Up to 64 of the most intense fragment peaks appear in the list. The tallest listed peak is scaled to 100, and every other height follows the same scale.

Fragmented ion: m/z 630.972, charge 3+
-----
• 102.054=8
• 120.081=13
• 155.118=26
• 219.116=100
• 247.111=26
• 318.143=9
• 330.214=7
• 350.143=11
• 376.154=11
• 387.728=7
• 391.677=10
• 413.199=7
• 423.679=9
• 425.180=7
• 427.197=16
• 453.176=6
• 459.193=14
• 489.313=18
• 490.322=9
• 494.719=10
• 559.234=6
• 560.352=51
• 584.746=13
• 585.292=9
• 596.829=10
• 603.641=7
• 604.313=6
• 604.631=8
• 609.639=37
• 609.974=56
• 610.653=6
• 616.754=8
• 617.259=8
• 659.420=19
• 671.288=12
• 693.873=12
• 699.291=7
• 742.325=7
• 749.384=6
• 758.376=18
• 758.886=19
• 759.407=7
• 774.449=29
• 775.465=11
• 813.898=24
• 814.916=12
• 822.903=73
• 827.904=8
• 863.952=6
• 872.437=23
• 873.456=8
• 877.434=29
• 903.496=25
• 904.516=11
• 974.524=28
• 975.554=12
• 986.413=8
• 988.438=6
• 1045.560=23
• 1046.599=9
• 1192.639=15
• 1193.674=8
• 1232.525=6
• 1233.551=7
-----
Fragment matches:
y4 489.31
y5 560.35
y6 659.42
y6 2+ 330.21
y7 774.45
y7 2+ 387.73
y8 903.50
y9 974.52
y10 1045.56
y11 1192.64
y11 2+ 596.83
y13 2+ 693.87
y14 2+ 758.38
y15 2+ 822.90
y16 2+ 872.44
b2 247.11
b3 376.15
b6 2+ 350.14
b7 2+ 423.68
b8 2+ 459.19
b9 988.44
b9 2+ 494.72
b10 2+ 559.23
b11 2+ 616.75
y14-H2O 2+ 749.38
y15-H2O 2+ 813.90
a2 219.12
p-CH4SO 3+ 609.64
internal EEGH 453.18
immonium E 102.05
immonium F 120.08
p-CH4SO 3+ 13C 609.97
b11 2+ 13C 617.26
Assignment: M(ox)VEEGHFAAEDVASRVK
Estimated probability: 99%
Mods: oxidation on M1

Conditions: Taxonomy: Homo sapiens. Proteins were cut into peptides with trypsin. These are HCD spectra.